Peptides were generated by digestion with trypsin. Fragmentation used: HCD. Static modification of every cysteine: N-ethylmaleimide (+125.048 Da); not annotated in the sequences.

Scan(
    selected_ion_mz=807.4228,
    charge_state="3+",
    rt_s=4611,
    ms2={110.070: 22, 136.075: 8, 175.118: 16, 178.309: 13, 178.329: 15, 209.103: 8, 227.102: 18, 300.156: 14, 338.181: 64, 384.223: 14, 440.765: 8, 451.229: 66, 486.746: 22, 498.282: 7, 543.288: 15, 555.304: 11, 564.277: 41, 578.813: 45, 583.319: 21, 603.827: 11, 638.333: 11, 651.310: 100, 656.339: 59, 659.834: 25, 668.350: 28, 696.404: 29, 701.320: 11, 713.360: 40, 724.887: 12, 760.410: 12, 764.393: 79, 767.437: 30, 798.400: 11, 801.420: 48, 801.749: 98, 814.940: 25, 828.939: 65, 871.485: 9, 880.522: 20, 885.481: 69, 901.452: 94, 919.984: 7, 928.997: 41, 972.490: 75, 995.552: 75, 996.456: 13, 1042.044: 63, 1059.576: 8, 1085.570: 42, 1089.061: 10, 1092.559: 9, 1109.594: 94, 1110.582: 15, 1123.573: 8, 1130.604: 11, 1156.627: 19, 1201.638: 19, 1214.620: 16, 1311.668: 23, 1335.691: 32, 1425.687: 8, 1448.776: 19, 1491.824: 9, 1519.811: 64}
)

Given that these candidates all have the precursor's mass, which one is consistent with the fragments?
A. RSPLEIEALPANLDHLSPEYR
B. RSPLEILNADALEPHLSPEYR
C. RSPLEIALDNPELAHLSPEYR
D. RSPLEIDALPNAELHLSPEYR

RSPLEIALDNPELAHLSPEYR, listed as C. b and y ions matched to peaks: 18 for A, 21 for B, 38 for C and 23 for D.

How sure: near certain, 99%
Fragment assignments: y5 at 651.31, parent-NH3+++ at 801.75, b10 at 1109.59, y7 at 901.45, y6 at 764.39, b9 at 995.55, y8 at 972.49, b16++ at 885.48, y7++ at 451.23, b15++ at 828.94, y2 at 338.18, b14 at 1519.81, b19++ at 1042.04, y11++ at 656.34, parent-H2O+++ at 801.42, y9 at 1085.57, b17++ at 929.00, y4 at 564.28, y12++ at 713.36, b12 at 1335.69, b7 at 767.44, b6 at 696.40, b12++ at 668.35, b12-NH3++ at 659.83, y11 at 1311.67, H immonium at 110.07, y8++ at 486.75, b5 at 583.32, b8 at 880.52, b13 at 1448.78, int. PE at 227.10, y1 at 175.12, y10 at 1214.62, y9++ at 543.29, int. ALD at 300.16, b7++ at 384.22, b13++ at 724.89, b14++ at 760.41, b10++ at 555.30, b11++ at 603.83, y19++ at 1089.06, a14 at 1491.82, b10-NH3 at 1092.56, Y immonium at 136.08, b8++ at 440.77, b20++ at 1123.57, int. AH at 209.10, b9++ at 498.28, b17-H2O++ at 919.98